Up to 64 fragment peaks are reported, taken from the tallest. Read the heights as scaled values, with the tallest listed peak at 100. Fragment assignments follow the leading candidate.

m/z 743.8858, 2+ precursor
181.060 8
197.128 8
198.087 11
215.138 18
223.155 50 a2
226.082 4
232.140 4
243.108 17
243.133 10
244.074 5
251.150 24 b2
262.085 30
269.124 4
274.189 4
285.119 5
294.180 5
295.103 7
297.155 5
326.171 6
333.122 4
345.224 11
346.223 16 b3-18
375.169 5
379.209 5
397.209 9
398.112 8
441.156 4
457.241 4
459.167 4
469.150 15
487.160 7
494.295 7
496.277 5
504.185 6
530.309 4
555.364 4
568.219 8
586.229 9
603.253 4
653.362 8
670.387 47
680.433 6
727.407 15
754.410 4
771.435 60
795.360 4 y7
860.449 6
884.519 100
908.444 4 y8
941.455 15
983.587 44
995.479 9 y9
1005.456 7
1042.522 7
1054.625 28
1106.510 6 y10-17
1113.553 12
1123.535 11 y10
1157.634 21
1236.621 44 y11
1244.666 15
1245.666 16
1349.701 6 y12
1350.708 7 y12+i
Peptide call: HIIQSLGSEEFAR 99%
Monoisotopic mass: 1485.7576 Da | Protein match: Peptidyl-tRNA hydrolase (pth, Q8KD05) | Location: 114-126 | Organism: Chlorobaculum tepidum | Measured neutral mass: 1485.757 Da | Order not fixed by the main ion series: G7-R13

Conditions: Sample organism: Chlorobaculum tepidum TLS. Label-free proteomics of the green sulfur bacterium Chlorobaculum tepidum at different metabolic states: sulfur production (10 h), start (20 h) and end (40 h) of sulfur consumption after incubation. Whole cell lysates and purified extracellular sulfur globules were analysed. Proteins were cut into peptides with trypsin. Fragmentation was done with HCD.